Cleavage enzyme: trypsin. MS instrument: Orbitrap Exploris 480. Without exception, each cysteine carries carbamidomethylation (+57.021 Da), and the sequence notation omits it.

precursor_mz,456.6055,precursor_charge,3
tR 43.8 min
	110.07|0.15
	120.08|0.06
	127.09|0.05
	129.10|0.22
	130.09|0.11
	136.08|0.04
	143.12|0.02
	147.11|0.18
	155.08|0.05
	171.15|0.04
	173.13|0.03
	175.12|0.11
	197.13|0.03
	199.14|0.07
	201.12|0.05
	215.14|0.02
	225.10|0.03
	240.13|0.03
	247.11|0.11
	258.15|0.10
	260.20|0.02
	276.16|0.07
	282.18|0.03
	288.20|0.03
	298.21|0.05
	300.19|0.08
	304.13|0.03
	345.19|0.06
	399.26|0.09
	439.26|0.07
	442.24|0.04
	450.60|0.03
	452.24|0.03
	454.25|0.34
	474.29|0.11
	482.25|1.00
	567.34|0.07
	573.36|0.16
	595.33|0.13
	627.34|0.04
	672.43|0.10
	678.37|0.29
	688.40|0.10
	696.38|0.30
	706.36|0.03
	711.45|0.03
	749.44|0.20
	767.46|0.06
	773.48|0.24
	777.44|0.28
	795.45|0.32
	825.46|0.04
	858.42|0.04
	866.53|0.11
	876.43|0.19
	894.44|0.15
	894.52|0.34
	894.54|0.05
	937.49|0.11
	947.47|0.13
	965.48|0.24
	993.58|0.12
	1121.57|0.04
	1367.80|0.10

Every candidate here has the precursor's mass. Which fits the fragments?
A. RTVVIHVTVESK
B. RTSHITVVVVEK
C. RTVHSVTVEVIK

The answer is B. The number of matched b and y ions is 1 for A, 13 for B and 2 for C.

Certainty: 99%
Peak annotations: {"imm. H": 110.07, "y1-H2O": 129.10, "y1-NH3": 130.09, "y1": 147.11, "VV-CO internal": 171.15, "TV-CO internal": 173.13, "IT-H2O internal": 197.13, "VV internal": 199.14, "TV internal": 201.12, "IT internal": 215.14, "SH internal": 225.10, "y2-H2O": 258.15, "y2": 276.16, "TVV-H2O internal": 282.18, "VVV internal": 298.21, "TVV internal": 300.19, "b3": 345.19, "TVVV internal": 399.26, "precursor-H2O(3+)": 450.60, "a4": 454.25, "y4": 474.29, "b4": 482.25, "a5": 567.34, "y5": 573.36, "b5": 595.33, "y6": 672.43, "b6-H2O": 678.37, "b6": 696.38, "a7": 767.46, "y7": 773.48, "b7-H2O": 777.44, "b7": 795.45, "b8": 894.52, "b9": 993.58, "precursor": 1367.80}